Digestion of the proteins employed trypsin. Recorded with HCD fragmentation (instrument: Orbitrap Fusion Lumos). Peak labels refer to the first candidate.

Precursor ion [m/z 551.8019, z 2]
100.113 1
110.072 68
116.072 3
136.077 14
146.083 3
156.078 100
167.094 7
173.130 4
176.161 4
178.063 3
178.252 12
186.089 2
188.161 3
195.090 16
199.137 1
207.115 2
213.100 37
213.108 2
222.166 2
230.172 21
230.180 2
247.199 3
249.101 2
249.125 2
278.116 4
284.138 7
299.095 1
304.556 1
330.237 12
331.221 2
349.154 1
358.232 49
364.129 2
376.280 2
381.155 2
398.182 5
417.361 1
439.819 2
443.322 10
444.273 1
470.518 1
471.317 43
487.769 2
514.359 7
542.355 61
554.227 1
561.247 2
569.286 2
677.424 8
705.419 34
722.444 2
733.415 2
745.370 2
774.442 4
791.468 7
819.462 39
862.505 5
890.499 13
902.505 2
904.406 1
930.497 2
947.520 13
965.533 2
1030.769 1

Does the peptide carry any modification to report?
Yes, it has a TMT 6/10/11-plex tag on the N-terminus.

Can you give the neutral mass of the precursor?
Evaluating 2 × (m/z − 1.00728) gives 1101.589 Da.

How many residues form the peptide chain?
Length: 8 residues.

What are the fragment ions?
y1 = 156.078, y2 = 213.100, y3 = 284.138, y4 = 398.182, y5 = 561.247, y7 = 745.370, b1 = 358.232, b2 = 471.317, b3 = 542.355, b4 = 705.419, b5 = 819.462, b6 = 890.499, b7 = 947.520, y2-H2O = 195.090, y4-NH3 = 381.155, b7-NH3 = 930.497, a1 = 330.237, a2 = 443.322, a3 = 514.359, a4 = 677.424, a5 = 791.468, a6 = 862.505, internal-NA = 186.089, internal-YN = 278.116, internal-AYN = 349.154, H immonium = 110.072, Y immonium = 136.077, intact tag = 230.172

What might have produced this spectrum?
[+229.1629]-QIAYNAGH
Chance of being right: 99%

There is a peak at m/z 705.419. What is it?
The ion b4 accounts for m/z 705.419: the first 4 residues (QIAY), charge 1+.

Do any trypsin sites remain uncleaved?
None present.